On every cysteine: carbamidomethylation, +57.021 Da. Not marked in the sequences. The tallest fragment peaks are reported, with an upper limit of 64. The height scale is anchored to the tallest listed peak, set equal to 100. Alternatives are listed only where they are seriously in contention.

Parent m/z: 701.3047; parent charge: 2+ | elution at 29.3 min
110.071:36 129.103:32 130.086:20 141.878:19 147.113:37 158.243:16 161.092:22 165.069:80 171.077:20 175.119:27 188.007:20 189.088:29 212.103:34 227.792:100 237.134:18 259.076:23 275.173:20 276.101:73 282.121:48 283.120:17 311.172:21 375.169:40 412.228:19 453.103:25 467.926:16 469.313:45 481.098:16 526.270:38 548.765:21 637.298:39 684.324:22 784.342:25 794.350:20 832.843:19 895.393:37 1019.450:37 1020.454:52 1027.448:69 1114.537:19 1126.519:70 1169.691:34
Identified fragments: 147.113 y1, 275.173 y2, 412.228 y3, 526.270 y5, 1027.448 y9, 1126.519 y10, 276.101 b2, 375.169 b3, 129.103 y1-H2O, 130.086 y1-NH3, 637.298 y6-H2O, 895.393 y8-NH3, 212.103 b2-CH4SO, 259.076 b2-NH3, 311.172 b3-CH4SO, 110.071 imm(H)
Likeliest peptide: M(+15.99)QVDQEEGGHQK
Probability: 99%
Also possible: none
Formula: C55H88N18O23S
Theoretical neutral mass: 1400.5990 Da
Intensity explained: 44%
Cleavages seen: 6 of 11
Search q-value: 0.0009
Precursor neutral mass: 1400.595 Da
Residues whose order the peaks leave open: M1-Q2, D4-E7

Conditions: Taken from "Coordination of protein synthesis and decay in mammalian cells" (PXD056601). Species sampled: Mus musculus. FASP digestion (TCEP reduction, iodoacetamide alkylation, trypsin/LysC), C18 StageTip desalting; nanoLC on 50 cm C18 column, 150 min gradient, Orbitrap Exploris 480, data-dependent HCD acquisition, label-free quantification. enzyme=trypsin. MS2 spectra: HCD, acquired on Orbitrap Exploris 480.